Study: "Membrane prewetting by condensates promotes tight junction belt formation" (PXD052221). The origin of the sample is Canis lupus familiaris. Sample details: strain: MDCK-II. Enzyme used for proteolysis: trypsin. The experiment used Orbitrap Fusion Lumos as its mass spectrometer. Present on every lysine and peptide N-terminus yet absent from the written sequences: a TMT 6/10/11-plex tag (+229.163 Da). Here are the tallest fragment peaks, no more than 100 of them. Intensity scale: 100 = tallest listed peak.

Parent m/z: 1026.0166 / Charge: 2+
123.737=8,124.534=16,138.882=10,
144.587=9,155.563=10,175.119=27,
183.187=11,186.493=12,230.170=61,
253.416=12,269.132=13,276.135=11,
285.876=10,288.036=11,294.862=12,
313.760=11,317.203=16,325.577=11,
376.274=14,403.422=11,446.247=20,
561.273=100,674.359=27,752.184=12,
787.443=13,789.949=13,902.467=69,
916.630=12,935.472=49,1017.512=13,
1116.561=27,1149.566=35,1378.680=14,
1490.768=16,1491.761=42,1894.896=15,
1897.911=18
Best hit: SEDLLDVDTAAGGFQQR (99%)
Chemical formula: C84[13C]4H140N23[15N]O32; Mass error: +0.8 ppm; Bond coverage: 8 of 16; Protein match: F-box only protein 3 (FBXO3, A0A8I3PTK8); Order not fixed by the main ion series: V7-D8, T9-Q16
Marked peaks:
- 175.119: y1
- 230.170: tag ion
- 276.135: FQ internal
- 317.203: b1
- 446.247: b2
- 561.273: b3
- 674.359: b4
- 787.443: b5
- 902.467: b6
- 935.472: y9
- 1017.512: prec-NH3++
- 1116.561: b8
- 1149.566: y11
- 1490.768: y14